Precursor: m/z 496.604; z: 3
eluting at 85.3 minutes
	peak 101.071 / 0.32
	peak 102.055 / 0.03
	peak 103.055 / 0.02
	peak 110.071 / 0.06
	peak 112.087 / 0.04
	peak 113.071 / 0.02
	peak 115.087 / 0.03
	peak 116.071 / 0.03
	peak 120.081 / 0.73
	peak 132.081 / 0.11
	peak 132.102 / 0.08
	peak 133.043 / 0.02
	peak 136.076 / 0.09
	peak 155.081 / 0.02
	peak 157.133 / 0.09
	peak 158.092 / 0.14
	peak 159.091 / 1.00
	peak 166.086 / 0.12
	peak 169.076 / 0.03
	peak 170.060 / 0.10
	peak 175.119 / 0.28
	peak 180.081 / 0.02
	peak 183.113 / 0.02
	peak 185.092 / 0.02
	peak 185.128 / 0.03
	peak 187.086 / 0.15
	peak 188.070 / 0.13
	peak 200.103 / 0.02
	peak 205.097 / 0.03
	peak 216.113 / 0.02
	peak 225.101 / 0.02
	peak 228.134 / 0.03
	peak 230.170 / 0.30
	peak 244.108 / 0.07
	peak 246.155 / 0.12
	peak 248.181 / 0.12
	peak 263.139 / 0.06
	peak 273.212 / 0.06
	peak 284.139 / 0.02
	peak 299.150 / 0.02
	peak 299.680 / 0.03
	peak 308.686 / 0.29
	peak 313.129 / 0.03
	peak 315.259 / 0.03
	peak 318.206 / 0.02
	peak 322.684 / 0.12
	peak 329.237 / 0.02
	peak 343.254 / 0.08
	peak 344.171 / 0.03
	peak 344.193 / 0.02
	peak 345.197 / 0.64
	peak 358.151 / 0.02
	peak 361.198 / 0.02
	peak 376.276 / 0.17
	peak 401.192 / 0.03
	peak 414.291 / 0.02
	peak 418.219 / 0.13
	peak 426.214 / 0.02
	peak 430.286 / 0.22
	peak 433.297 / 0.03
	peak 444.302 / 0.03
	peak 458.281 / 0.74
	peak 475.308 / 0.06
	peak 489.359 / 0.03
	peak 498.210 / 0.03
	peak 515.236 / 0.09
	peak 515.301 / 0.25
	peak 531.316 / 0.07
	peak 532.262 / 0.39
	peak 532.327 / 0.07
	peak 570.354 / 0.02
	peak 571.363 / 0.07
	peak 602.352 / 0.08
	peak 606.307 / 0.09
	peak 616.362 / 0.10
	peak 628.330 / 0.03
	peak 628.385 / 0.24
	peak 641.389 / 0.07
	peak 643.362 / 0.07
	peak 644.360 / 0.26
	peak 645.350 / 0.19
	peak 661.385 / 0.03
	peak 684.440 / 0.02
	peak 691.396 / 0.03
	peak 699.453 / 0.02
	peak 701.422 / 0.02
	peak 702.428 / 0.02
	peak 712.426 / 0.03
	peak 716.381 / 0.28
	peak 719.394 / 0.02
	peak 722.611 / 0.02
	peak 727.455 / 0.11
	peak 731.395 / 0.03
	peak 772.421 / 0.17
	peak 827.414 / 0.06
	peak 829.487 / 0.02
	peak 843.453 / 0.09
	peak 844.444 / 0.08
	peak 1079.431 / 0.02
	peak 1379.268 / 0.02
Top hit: (tmt)-DLWQALNGWR
Estimated confidence: 99%
Elemental formula: C66[13C]4H103N18[15N]O17 | Calculated mass: 1486.7884 Da | Intensity explained: 55% | Bonds covered: 9 of 9 | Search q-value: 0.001 | Residues the ladder does not order: none
Fragment annotation: [(159.091, "imm(W)"), (458.281, "b2"), (345.197, "b1"), (532.262, "y4"), (101.071, "imm(Q)"), (230.170, "cleaved tag"), (716.381, "y6"), (175.119, "y1"), (644.360, "b3"), (430.286, "a2"), (645.350, "y5"), (772.421, "b4"), (158.092, "y1-NH3"), (418.219, "y3"), (616.362, "a3"), (515.236, "y4-NH3"), (843.453, "b5"), (157.133, "int AL-CO"), (844.444, "y7"), (244.108, "int GW"), (827.414, "y7-NH3"), (112.087, "imm(R-NH3)"), (185.128, "int AL"), (401.192, "y3-NH3"), (344.171, "y2-NH3"), (228.134, "int LN"), (216.113, "int GW-CO"), (358.151, "int NGW"), (200.103, "int QA"), (361.198, "y2")]

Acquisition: The sample is from Oreochromis niloticus niloticus. Digestion was done with trypsin. Fragmentation: HCD; instrument: Q Exactive.